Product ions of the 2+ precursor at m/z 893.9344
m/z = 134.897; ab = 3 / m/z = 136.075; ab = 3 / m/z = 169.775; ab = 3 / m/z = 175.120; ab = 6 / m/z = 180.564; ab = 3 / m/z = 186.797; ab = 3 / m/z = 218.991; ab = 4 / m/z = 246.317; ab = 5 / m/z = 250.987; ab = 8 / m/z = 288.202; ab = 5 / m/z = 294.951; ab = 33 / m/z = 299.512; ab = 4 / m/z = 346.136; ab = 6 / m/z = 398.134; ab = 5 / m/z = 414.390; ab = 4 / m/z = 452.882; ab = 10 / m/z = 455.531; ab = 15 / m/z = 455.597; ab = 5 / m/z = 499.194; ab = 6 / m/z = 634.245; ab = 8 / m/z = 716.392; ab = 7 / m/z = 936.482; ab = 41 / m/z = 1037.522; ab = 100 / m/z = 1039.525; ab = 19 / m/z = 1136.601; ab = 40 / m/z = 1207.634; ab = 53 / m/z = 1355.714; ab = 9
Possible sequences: {"SSGNSFAVTGYDLAEIR": "confident"}
Modifications: none
Molecular formula: C77H119N21O28
Calculated monoisotopic mass: 1785.8533 Da
Mass error: +0.5 ppm
Share of listed intensity explained: 66%
Precursor neutral mass: 1785.854 Da
Labelled peaks:
  136.075 immonium Y
  175.120 y1
  288.202 y2
  346.136 b4
  634.245 b7-NH3
  716.392 y6
  936.482 y8
  1037.522 y9
  1136.601 y10
  1207.634 y11

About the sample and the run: The origin of the sample is Homo sapiens. Precursor fragmentation: HCD.